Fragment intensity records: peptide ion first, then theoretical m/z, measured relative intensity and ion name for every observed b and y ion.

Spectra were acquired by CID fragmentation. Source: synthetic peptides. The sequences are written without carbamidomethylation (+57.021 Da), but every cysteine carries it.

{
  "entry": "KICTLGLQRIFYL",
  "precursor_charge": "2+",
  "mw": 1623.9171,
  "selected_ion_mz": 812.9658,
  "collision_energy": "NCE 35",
  "mzs": [242.186, 295.165, 337.189, 402.217, 420.242, 442.234, 476.784, 503.265, 505.295, 535.811, 555.318, 592.353, 616.349, 665.887, 673.370, 692.376, 711.419, 747.419, 748.918, 786.454, 839.477, 914.513, 952.561, 1009.583, 1070.614, 1122.667, 1183.698, 1223.715, 1330.766, 1383.745, 1493.830, 1496.829],
  "intensities": [1.1, 5.1, 0.1, 2.6, 0.4, 3.2, 0.2, 2.0, 0.3, 14.5, 1.2, 21.2, 11.3, 68.2, 5.1, 2.2, 14.5, 100.0, 5.4, 11.3, 20.5, 7.0, 12.7, 62.4, 10.1, 16.9, 11.3, 19.5, 8.2, 35.3, 0.1, 11.9],
  "label": ["b2", "y2", "b6(2+)", "b3", "y6(2+)", "y3", "y7(2+)", "b4", "y8(2+)", "b9(2+)", "y4", "b10(2+)", "b5", "b11(2+)", "b6", "y11(2+)", "y5", "b12(2+)", "y12(2+)", "b7", "y6", "b8", "y7", "y8", "b9", "y9", "b10", "y10", "b11", "y11", "b12", "y12"]
}

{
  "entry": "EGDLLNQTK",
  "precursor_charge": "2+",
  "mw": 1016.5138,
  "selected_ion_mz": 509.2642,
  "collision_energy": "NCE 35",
  "mzs": [147.113, 187.071, 248.160, 302.098, 302.177, 376.219, 415.182, 416.232, 444.743, 490.262, 528.266, 603.346, 642.309, 716.430, 770.368, 831.457, 871.416, 888.479],
  "intensities": [3.0, 4.9, 10.8, 3.6, 3.6, 14.8, 11.4, 9.1, 6.3, 100.0, 7.6, 46.0, 2.5, 7.3, 2.9, 5.9, 6.6, 5.9],
  "label": ["y1", "b2", "y2", "b3", "y5(2+)", "y3", "b4", "y7(2+)", "y8(2+)", "y4", "b5", "y5", "b6", "y6", "b7", "y7", "b8", "y8"]
}

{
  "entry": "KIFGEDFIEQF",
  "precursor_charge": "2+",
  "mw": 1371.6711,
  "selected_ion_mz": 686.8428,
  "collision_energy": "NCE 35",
  "mzs": [242.186, 288.163, 294.145, 389.255, 419.211, 423.187, 446.276, 475.753, 536.271, 540.274, 575.319, 604.303, 690.346, 798.367, 837.414, 927.409, 950.498, 984.431, 1079.541, 1131.499, 1207.599, 1244.583],
  "intensities": [2.7, 0.1, 14.4, 7.1, 0.2, 13.2, 1.3, 2.2, 6.4, 21.1, 26.9, 73.0, 1.3, 10.2, 21.8, 0.9, 100.0, 7.9, 60.9, 9.0, 18.6, 0.2],
  "label": ["b2", "b5(2+)", "y2", "b3", "b7(2+)", "y3", "b4", "b8(2+)", "y4", "b9(2+)", "b5", "b10(2+)", "b6", "y6", "b7", "y7", "b8", "y8", "b9", "y9", "b10", "y10"]
}

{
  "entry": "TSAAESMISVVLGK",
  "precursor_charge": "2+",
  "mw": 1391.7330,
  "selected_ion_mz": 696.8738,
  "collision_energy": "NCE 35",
  "mzs": [204.134, 260.124, 317.218, 331.161, 358.239, 416.287, 460.204, 467.276, 515.355, 547.236, 567.315, 602.387, 646.350, 678.276, 715.471, 791.360, 846.512, 878.392, 933.544, 977.461, 1062.586, 1076.529, 1133.623, 1189.613, 1204.661, 1246.635, 1291.693],
  "intensities": [5.4, 8.4, 15.6, 9.3, 4.7, 17.9, 11.4, 2.8, 15.3, 10.6, 14.8, 43.9, 11.3, 100.0, 28.0, 13.9, 26.4, 11.6, 43.6, 10.7, 23.1, 10.3, 15.6, 10.7, 10.1, 7.5, 0.3],
  "label": ["y2", "b3", "y3", "b4", "y7(2+)", "y4", "b5", "y9(2+)", "y5", "b6", "y11(2+)", "y6", "y13(2+)", "b7", "y7", "b8", "y8", "b9", "y9", "b10", "y10", "b11", "y11", "b12", "y12", "b13", "y13"]
}

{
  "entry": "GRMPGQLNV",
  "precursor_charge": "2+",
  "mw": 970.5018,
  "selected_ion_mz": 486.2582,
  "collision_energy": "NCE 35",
  "mzs": [214.130, 232.129, 250.126, 314.155, 345.170, 345.213, 370.697, 427.719, 442.223, 457.747, 473.272, 499.245, 530.293, 627.303, 627.346, 740.387, 758.387, 854.430],
  "intensities": [5.2, 14.9, 0.1, 0.5, 28.0, 28.0, 5.9, 100.0, 2.2, 1.0, 1.0, 2.1, 1.5, 36.9, 36.9, 35.6, 5.1, 4.3],
  "label": ["b2", "y2", "b5(2+)", "b6(2+)", "b3", "y3", "b7(2+)", "b8(2+)", "b4", "y8(2+)", "y4", "b5", "y5", "b6", "y6", "b7", "y7", "b8"]
}

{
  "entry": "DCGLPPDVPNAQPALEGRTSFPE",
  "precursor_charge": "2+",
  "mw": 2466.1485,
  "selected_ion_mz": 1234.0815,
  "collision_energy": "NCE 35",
  "mzs": [392.182, 446.170, 479.214, 543.223, 580.261, 602.304, 640.276, 666.333, 736.362, 755.303, 793.384, 807.400, 854.371, 856.934, 914.447, 922.427, 944.455, 951.424, 962.974, 994.978, 1011.500, 1035.510, 1038.494, 1065.467, 1068.042, 1096.553, 1106.548, 1112.029, 1136.504, 1160.555, 1176.568, 1203.600, 1264.563, 1331.659, 1361.615, 1402.696, 1432.653, 1516.739, 1545.737, 1613.792, 1674.779, 1712.860, 1731.801, 1827.887, 1887.902, 1924.940, 1988.949],
  "intensities": [0.4, 0.7, 0.1, 0.4, 0.2, 0.1, 0.3, 0.2, 0.4, 1.1, 6.1, 0.7, 10.2, 1.1, 0.4, 3.8, 0.2, 0.2, 1.0, 0.8, 100.0, 2.2, 0.9, 0.7, 2.3, 3.3, 0.8, 23.2, 2.1, 2.1, 33.1, 20.1, 7.1, 2.2, 0.2, 1.4, 1.1, 0.6, 2.2, 20.6, 2.7, 5.7, 0.2, 0.3, 0.5, 1.6, 0.2],
  "label": ["y3", "b4", "y4", "b5", "y5", "y11(2+)", "b6", "y12(2+)", "y6", "b7", "y7", "y15(2+)", "b8", "y16(2+)", "y17(2+)", "y8", "b18(2+)", "b9", "y18(2+)", "b19(2+)", "y19(2+)", "y9", "b20(2+)", "b10", "y20(2+)", "y21(2+)", "y10", "b21(2+)", "b11", "b22(2+)", "y22(2+)", "y11", "b12", "y12", "b13", "y13", "b14", "y14", "b15", "y15", "b16", "y16", "b17", "y17", "b18", "y18", "b19"]
}

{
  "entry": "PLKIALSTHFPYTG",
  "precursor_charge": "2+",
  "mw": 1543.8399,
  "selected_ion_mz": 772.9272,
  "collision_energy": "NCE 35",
  "mzs": [339.239, 340.150, 362.242, 412.766, 437.203, 452.323, 455.209, 481.295, 523.360, 547.269, 554.829, 584.271, 603.356, 603.811, 636.444, 667.859, 684.887, 721.330, 723.476, 724.401, 735.411, 822.378, 824.524, 909.410, 961.583, 1022.494, 1093.531, 1108.651, 1205.704, 1206.615, 1334.710, 1368.767, 1447.794],
  "intensities": [12.1, 2.9, 4.3, 1.3, 26.2, 23.2, 2.2, 1.8, 21.0, 3.2, 4.9, 31.6, 30.0, 4.9, 34.1, 37.7, 78.9, 24.3, 21.0, 10.7, 100.0, 13.9, 8.8, 41.7, 25.1, 27.9, 38.8, 87.2, 0.9, 27.0, 4.7, 3.2, 0.2],
  "label": ["b3", "y3", "b7(2+)", "b8(2+)", "y4", "b4", "y8(2+)", "b9(2+)", "b5", "y10(2+)", "b10(2+)", "y5", "b11(2+)", "y11(2+)", "b6", "y12(2+)", "b12(2+)", "y6", "b7", "y13(2+)", "b13(2+)", "y7", "b8", "y8", "b9", "y9", "y10", "b10", "b11", "y11", "y12", "b12", "y13"]
}

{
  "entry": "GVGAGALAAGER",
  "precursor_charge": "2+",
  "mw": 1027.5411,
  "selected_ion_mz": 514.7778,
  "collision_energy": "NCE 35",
  "mzs": [157.097, 175.119, 214.119, 285.156, 304.162, 342.177, 344.193, 361.183, 372.704, 413.214, 432.220, 436.733, 486.267, 503.257, 526.298, 597.336, 616.341, 668.373, 687.378, 725.394, 744.400, 815.437, 854.437, 872.458, 971.527],
  "intensities": [4.3, 17.0, 7.0, 20.3, 10.3, 10.7, 0.8, 70.9, 1.1, 22.9, 86.1, 66.3, 8.8, 100.0, 19.0, 46.3, 81.3, 43.8, 21.8, 6.9, 83.7, 9.7, 7.9, 30.5, 0.1],
  "label": ["b2", "y1", "b3", "b4", "y2", "b5", "y7(2+)", "y3", "y8(2+)", "b6", "y4", "y10(2+)", "y11(2+)", "y5", "b7", "b8", "y6", "b9", "y7", "b10", "y8", "y9", "b11", "y10", "y11"]
}

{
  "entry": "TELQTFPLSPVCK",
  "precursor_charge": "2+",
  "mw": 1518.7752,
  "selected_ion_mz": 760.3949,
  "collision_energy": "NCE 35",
  "mzs": [231.098, 307.143, 344.182, 400.720, 406.212, 472.240, 474.255, 503.265, 573.288, 588.808, 590.297, 645.350, 703.381, 720.356, 800.433, 817.409, 930.493, 947.502, 1017.525, 1048.550, 1114.578, 1176.608, 1213.646, 1289.692, 1373.677],
  "intensities": [2.4, 2.4, 3.3, 0.4, 0.1, 6.4, 0.1, 24.9, 7.5, 3.1, 16.8, 16.6, 7.8, 37.7, 100.0, 0.8, 5.2, 25.2, 10.8, 20.7, 0.1, 7.0, 2.1, 2.8, 3.8],
  "label": ["b2", "y2", "b3", "y7(2+)", "y3", "b4", "y8(2+)", "y4", "b5", "y10(2+)", "y5", "y11(2+)", "y6", "b6", "y7", "b7", "b8", "y8", "b9", "y9", "b10", "y10", "b11", "y11", "b12"]
}

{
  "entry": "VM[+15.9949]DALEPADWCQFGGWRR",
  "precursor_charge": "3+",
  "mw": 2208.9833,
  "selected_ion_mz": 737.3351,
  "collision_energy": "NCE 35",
  "mzs": [247.111, 259.153, 316.175, 331.220, 362.138, 433.175, 453.738, 517.299, 546.259, 574.321, 626.793, 631.342, 675.302, 719.825, 768.352, 772.355, 778.411, 832.873, 843.392, 889.415, 906.469, 924.934, 958.419, 982.447, 1018.443, 1055.965, 1066.500, 1144.498, 1252.579, 1432.587, 1579.656],
  "intensities": [2.7, 0.1, 0.2, 0.2, 5.2, 4.8, 0.2, 0.5, 3.4, 0.3, 6.9, 1.2, 5.8, 6.4, 46.9, 0.6, 0.8, 34.9, 0.4, 38.8, 0.3, 18.9, 1.0, 100.0, 0.5, 4.8, 0.1, 0.2, 0.4, 0.1, 0.1],
  "label": ["b2", "y3(2+)", "y5(2+)", "y2", "b3", "b4", "y7(2+)", "y3", "b5", "y4", "y9(2+)", "y5", "b6", "y11(2+)", "y12(2+)", "b7", "y6", "y13(2+)", "b8", "y14(2+)", "y7", "y15(2+)", "b9", "y16(2+)", "b17(2+)", "y17(2+)", "y8", "b10", "y9", "b12", "b13"]
}

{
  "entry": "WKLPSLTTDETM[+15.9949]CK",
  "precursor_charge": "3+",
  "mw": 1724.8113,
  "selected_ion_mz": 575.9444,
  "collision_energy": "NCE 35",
  "mzs": [263.163, 278.117, 306.679, 307.143, 315.182, 342.638, 363.221, 400.152, 413.745, 428.266, 450.676, 454.179, 464.269, 501.199, 521.782, 525.318, 555.227, 586.303, 601.257, 612.350, 636.827, 649.784, 684.269, 706.326, 710.345, 725.434, 770.373, 790.360, 799.296, 826.482, 900.344, 927.530, 1001.391, 1042.557, 1114.475, 1171.599],
  "intensities": [0.5, 2.5, 1.3, 13.6, 15.6, 1.9, 9.1, 12.6, 43.4, 10.8, 62.3, 28.2, 36.4, 52.9, 62.5, 1.3, 100.0, 13.3, 3.3, 6.7, 18.2, 16.2, 46.2, 25.7, 18.1, 42.3, 5.5, 16.2, 85.5, 29.5, 52.0, 7.6, 11.3, 3.7, 0.2, 0.7],
  "label": ["b4(2+)", "y4(2+)", "b5(2+)", "y2", "b2", "y5(2+)", "b6(2+)", "y6(2+)", "b7(2+)", "b3", "y7(2+)", "y3", "b8(2+)", "y8(2+)", "b9(2+)", "b4", "y4", "b10(2+)", "y10(2+)", "b5", "b11(2+)", "y11(2+)", "y5", "y12(2+)", "b12(2+)", "b6", "y13(2+)", "b13(2+)", "y6", "b7", "y7", "b8", "y8", "b9", "y9", "b10"]
}

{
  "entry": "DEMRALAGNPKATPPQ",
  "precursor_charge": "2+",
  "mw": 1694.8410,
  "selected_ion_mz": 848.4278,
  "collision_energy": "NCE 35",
  "mzs": [244.129, 245.077, 341.182, 376.117, 442.230, 455.243, 513.267, 528.251, 532.218, 547.304, 582.822, 592.298, 603.255, 627.817, 641.362, 660.873, 678.340, 716.340, 726.393, 726.867, 738.414, 775.393, 787.377, 790.914, 852.457, 909.479, 958.441, 980.516, 1055.494, 1093.600, 1164.637, 1183.589, 1254.626, 1320.738, 1355.674, 1451.779, 1452.726, 1549.779],
  "intensities": [7.9, 0.3, 77.9, 0.2, 11.4, 0.1, 1.3, 1.5, 3.7, 0.1, 1.2, 1.9, 3.3, 7.1, 2.7, 2.9, 7.5, 9.7, 54.2, 54.2, 24.5, 28.0, 14.0, 42.2, 0.1, 6.8, 45.5, 5.0, 1.4, 2.9, 2.3, 22.0, 27.5, 1.8, 100.0, 1.5, 1.4, 1.2],
  "label": ["y2", "b2", "y3", "b3", "y4", "y9(2+)", "y5", "b10(2+)", "b4", "y11(2+)", "y12(2+)", "b11(2+)", "b5", "b12(2+)", "y6", "y13(2+)", "b13(2+)", "b6", "y14(2+)", "b14(2+)", "y7", "b15(2+)", "b7", "y15(2+)", "y8", "y9", "b9", "y10", "b10", "y11", "y12", "b11", "b12", "y13", "b13", "y14", "b14", "b15"]
}

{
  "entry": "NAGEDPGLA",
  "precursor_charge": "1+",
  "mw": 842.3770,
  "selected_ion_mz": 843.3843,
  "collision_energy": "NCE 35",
  "mzs": [243.109, 260.160, 357.213, 372.151, 472.240, 487.178, 584.231, 601.283, 641.253, 658.304, 729.341, 754.337],
  "intensities": [0.2, 0.3, 50.0, 0.9, 12.0, 20.5, 2.4, 0.7, 6.5, 7.0, 5.2, 100.0],
  "label": ["b3", "y3", "y4", "b4", "y5", "b5", "b6", "y6", "b7", "y7", "y8", "b8"]
}

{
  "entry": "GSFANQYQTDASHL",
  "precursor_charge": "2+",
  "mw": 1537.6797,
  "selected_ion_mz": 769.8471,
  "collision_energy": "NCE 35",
  "mzs": [269.161, 292.129, 356.193, 363.166, 386.185, 427.230, 467.717, 477.209, 531.746, 542.257, 605.268, 624.286, 643.305, 697.820, 704.300, 741.336, 771.363, 896.390, 934.427, 997.437, 1062.485, 1112.464, 1176.528, 1183.501, 1247.565, 1270.533, 1394.634, 1407.592],
  "intensities": [5.7, 3.6, 9.4, 9.2, 0.1, 15.6, 0.1, 7.7, 0.7, 29.5, 17.2, 13.7, 62.6, 44.3, 17.7, 3.4, 0.2, 15.9, 100.0, 7.8, 30.2, 13.9, 61.7, 6.8, 12.8, 3.1, 0.4, 0.1],
  "label": ["y2", "b3", "y3", "b4", "y7(2+)", "y4", "y8(2+)", "b5", "y9(2+)", "y5", "b6", "y11(2+)", "y6", "y12(2+)", "b13(2+)", "y13(2+)", "y7", "b8", "y8", "b9", "y9", "b10", "y10", "b11", "y11", "b12", "y12", "b13"]
}